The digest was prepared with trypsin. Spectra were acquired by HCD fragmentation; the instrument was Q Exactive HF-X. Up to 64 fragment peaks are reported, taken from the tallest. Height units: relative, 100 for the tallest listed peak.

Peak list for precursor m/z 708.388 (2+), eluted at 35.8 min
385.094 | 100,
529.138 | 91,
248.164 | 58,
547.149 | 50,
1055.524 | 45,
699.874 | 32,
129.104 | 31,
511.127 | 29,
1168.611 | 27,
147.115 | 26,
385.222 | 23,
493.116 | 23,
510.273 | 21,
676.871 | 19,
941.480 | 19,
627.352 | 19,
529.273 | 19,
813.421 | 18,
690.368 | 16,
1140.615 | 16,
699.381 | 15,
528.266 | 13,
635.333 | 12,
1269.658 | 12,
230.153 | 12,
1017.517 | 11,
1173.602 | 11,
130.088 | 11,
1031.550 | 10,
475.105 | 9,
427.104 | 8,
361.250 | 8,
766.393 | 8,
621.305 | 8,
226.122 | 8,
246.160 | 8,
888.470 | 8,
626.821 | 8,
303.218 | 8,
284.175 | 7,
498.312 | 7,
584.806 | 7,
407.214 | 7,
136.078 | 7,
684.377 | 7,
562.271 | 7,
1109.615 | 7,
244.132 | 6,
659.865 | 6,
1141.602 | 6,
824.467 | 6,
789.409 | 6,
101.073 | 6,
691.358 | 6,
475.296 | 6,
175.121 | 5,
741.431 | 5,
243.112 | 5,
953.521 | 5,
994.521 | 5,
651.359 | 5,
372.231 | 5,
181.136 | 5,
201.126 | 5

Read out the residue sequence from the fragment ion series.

Charge 2+ and m/z 708.388 put the neutral mass of the precursor at 1414.761 Da.

y ions, from the C-terminus, starting at water plus a proton (19.018):
y1 147.115: +128.097 = K
y2 248.164: +101.049 = T
y3 361.250: +113.086 = L/I
y4 475.296: +114.046 = N
y? 1031.550: +556.254 = a gap, not read here
MH+ - last y ion: 384.22 = a gap, not read here

The b-ion series, read from the N-terminus, with a start of 1.007 (one proton):
b? 385.222: +384.215 = a gap, not read here
b? 498.312: +113.090 = L/I
b? 627.352: +129.040 = E
b? 684.377: +57.025 = G
b? 813.421: +129.044 = E
b? 941.480: +128.059 = Q
b? 1055.524: +114.044 = N
b? 1168.611: +113.087 = L/I
b? 1269.658: +101.047 = T
What is left from the last b ion to MH+ less water: 128.10 = K

Reading, N- to C-terminus: (384.215 Da)LEGEQNLTK (unresolved stretches are given as masses). L is written for L/I.

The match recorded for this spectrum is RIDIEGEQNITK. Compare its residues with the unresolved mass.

384.215 Da is RID, whose residues add up to 384.212.
Its calculated mass is 1414.742 Da, and the precursor gives 1414.761.

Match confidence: confident
Annotated peaks: {"147.12": "y1+ +K", "248.16": "y2+ +T", "361.25": "y3+ +I", "475.30": "y4+ +N", "1031.55": "y9+", "385.22": "b3+ +RID", "498.31": "b4+ +I", "627.35": "b5+ +E", "684.38": "b6+ +G", "813.42": "b7+ +E", "407.21": "b7++", "941.48": "b8+ +Q", "1055.52": "b9+ +N", "528.27": "b9++", "1168.61": "b10+ +I", "584.81": "b10++", "1269.66": "b11+ +T", "635.33": "b11++", "129.10": "y1-H2O+", "130.09": "y1-NH3+", "230.15": "y2-H2O+", "626.82": "b11-NH3++", "1140.62": "a10+", "699.38": "p-H2O++", "699.87": "p-NH3++", "101.07": "imm Q"}